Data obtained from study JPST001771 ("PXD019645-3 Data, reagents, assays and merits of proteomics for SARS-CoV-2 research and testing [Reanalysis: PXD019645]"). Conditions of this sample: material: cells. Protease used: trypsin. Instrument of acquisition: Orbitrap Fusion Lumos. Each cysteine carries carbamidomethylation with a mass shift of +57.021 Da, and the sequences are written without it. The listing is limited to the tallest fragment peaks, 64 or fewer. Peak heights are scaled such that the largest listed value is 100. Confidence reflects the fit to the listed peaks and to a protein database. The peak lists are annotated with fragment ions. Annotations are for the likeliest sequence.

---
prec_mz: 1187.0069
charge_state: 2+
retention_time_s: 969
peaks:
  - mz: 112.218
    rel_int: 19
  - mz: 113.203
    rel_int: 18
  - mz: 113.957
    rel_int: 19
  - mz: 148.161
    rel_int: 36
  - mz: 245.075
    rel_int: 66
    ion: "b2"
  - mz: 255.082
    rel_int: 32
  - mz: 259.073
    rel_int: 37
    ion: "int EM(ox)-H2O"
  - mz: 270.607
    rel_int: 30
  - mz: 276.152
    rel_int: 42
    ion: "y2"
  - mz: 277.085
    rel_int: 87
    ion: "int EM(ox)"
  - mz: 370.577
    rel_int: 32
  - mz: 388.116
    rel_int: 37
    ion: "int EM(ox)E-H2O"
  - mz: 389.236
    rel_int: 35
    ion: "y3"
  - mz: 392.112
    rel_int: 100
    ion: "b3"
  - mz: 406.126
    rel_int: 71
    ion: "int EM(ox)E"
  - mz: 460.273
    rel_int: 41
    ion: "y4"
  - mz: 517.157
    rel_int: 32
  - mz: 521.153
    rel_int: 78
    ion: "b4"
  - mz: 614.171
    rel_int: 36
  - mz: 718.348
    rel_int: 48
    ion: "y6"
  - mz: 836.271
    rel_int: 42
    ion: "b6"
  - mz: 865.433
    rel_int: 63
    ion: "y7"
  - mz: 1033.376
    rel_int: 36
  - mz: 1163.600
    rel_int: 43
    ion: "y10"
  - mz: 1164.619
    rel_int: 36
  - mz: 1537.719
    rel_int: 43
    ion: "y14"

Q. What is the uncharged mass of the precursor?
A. The value is 2371.999 Da, the product of (m/z − 1.00728) and 2.

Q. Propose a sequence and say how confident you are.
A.
1. DEM(ox)EEWSASEANLFEEALEK - 99%